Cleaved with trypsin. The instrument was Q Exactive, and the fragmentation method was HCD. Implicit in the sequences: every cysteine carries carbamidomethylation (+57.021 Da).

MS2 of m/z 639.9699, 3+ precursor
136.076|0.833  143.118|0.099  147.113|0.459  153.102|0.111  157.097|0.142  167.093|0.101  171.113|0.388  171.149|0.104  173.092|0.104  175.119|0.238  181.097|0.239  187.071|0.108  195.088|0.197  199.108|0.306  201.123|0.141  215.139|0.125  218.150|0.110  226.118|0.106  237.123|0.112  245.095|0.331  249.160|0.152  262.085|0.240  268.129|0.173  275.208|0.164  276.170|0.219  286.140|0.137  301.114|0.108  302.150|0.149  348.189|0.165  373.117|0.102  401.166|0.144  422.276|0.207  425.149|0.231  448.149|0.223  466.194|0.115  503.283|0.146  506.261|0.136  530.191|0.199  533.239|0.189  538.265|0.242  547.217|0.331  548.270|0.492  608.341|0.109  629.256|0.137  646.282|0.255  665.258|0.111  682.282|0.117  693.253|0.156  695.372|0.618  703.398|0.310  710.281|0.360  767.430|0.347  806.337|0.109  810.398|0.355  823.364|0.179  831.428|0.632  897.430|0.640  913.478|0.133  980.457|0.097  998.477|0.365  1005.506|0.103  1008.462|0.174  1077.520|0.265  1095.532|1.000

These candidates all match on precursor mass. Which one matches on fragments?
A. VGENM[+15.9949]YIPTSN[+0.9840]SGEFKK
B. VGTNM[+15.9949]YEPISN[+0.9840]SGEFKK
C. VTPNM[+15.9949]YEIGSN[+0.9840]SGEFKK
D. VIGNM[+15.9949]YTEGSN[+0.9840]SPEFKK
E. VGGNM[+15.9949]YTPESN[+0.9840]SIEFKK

Option A: VGENM[+15.9949]YIPTSN[+0.9840]SGEFKK. Matching the b and y ions to the spectrum gives 16 for A, 10 for B, 9 for C, 3 for D and 4 for E.

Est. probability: 0.99
Fragment ions: 147.113: y1 | 275.208: y2 | 422.276: y3 | 608.341: y5 | 695.372: y6 | 348.189: y6²⁺ | 810.398: y7 | 897.430: y8 | 998.477: y9 | 1095.532: y10 | 548.270: y10²⁺ | 157.097: b2 | 286.140: b3 | 547.217: b5 | 710.281: b6 | 823.364: b7 | 1077.520: y10-H2O | 268.129: b3-H2O | 530.191: b5-NH3 | 646.282: b6-CH4SO | 693.253: b6-NH3 | 806.337: b7-NH3 | 682.282: a6 | 171.113: internal-PT-CO | 181.097: internal-PT-H2O | 187.071: internal-GE | 199.108: internal-PT | 262.085: internal-NM[+15.9949] | 276.170: internal-FK | 301.114: internal-GEN | 401.166: internal-PTSN[+0.9840] | 425.149: internal-NM[+15.9949]Y | 448.149: internal-GENM[+15.9949] | 136.076: immonium Y